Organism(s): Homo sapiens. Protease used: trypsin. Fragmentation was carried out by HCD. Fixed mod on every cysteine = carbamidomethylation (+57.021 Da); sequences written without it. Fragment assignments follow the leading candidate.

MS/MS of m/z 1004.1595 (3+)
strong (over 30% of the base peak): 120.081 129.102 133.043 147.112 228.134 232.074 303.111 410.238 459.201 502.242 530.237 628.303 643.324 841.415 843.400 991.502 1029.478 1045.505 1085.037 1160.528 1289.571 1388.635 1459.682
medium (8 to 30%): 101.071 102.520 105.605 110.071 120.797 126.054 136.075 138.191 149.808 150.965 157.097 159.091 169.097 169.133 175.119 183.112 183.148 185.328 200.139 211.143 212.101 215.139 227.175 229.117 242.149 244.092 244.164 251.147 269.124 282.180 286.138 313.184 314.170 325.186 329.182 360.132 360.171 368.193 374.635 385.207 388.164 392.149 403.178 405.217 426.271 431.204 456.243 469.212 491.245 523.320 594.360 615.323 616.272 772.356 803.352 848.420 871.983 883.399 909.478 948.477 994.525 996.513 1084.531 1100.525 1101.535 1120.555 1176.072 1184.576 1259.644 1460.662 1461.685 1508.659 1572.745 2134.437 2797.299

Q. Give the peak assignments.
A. y1 (147.112) | y4 (491.245) | y5 (628.303) | y8 (841.415) | y10 (1045.505) | y11 (1160.528) | y12 (1289.571) | y13 (1388.635) | y14 (1459.682) | y15 (1572.745) | y19 2+ (991.502) | y20 2+ (1084.531) | y22 2+ (1184.576) | b3 (228.134) | b4 (388.164) | b5 (459.201) | b6 (530.237) | b7 (643.324) | b8 (772.356) | b9 (843.400) | b10 (1029.478) | y1-H2O (129.102) | y22-NH3 2+ (1176.072) | a2 (101.071) | a3 (200.139) | a4 (360.171) | a5 (431.204) | a6 (502.242) | a7 (615.323) | internal GV (157.097) | internal PA (169.097) | internal VE (229.117) | internal CA (232.074) | internal LQ (242.149) | internal PAL (282.180) | internal CAA (303.111) | internal ALQ (313.184) | internal ALE (314.170) | internal AALE (385.207) | internal PALQ (410.238) | internal ALQI (426.271) | internal PALQI (523.320) | internal PALQIA (594.360) | Imm-H (110.071) | Imm-F (120.081) | Imm-C(cam) (133.043) | Imm-W (159.091)

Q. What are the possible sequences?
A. AGVCAALEAWPALQIAVEN(deam)GFGGVHSQEK
Match confidence: secure, 99%